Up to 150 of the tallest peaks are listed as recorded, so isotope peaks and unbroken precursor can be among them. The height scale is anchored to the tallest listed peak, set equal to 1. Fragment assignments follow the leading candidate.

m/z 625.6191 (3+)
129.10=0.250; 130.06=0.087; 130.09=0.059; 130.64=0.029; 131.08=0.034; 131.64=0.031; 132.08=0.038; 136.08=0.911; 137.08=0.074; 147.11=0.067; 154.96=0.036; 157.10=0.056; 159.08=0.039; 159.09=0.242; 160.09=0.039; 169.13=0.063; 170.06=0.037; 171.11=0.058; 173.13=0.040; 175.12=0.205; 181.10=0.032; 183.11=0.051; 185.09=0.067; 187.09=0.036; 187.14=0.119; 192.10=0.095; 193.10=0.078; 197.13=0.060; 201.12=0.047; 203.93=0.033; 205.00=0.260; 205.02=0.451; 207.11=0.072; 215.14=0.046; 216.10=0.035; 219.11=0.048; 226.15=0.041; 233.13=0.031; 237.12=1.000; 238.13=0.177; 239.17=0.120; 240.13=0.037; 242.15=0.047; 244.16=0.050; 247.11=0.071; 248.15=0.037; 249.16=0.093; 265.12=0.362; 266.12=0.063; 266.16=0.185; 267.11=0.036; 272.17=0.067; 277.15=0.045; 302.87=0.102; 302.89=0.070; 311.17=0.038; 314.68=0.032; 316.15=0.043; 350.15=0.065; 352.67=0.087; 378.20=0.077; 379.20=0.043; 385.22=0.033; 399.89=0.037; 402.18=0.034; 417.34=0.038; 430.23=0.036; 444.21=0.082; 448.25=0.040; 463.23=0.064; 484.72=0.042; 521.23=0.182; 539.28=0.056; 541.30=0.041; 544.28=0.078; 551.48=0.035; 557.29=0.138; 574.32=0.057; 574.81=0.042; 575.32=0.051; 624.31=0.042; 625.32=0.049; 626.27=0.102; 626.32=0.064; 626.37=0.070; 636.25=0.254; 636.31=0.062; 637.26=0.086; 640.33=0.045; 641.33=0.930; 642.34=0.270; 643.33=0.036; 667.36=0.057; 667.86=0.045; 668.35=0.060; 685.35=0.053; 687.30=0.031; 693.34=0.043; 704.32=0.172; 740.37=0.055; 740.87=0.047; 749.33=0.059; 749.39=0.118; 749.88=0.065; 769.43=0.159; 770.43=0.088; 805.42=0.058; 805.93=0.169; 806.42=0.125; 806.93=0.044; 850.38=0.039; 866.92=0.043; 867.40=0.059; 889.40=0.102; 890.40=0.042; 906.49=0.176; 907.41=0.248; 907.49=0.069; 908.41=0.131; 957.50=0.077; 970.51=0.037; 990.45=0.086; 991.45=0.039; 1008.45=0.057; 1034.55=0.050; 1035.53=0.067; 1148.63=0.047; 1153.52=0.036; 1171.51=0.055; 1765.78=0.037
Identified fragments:
mz,ion
136.08,Imm-Y
137.08,Imm-Y iso1
159.09,Imm-W
160.09,Imm-W iso1
171.11,b1
175.12,y1
311.17,b3-H2O
352.67,b6^2
444.21,b4
484.72,b8^2
521.23,y3
539.28,b5-H2O
557.29,b5
636.25,y4
637.26,y4 iso1
640.33,b6-CH4SO
687.30,b6-NH3
704.32,b6
749.33,y5
850.38,y6
867.40,b7
889.40,y7-H2O
890.40,y7-H2O iso1
907.41,y7
908.41,y7 iso1
990.45,y8-H2O
991.45,y8-H2O iso1
1008.45,y8
1153.52,y9-H2O
1171.51,y9
Potential peptides:
1) (+42.01)-KGTDIM(+15.99)YTGTLDC(+57.02)WR (prob. 60%)
2) K(+42.01)GTDIM(+15.99)YTGTLDC(+57.02)WR (prob. 35%)
Protein: ADP/ATP translocase 2 (Slc25a5, P51881)
Protein positions: 245-259
Taxon: Mus musculus

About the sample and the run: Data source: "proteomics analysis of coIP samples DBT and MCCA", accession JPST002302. The sample comes from Mus musculus. Sample conditions: genotype: wild type; treatment: anti-MCCA antibody pull-down. Digestion protease: trypsin. MS/MS on Q Exactive, fragmentation by HCD.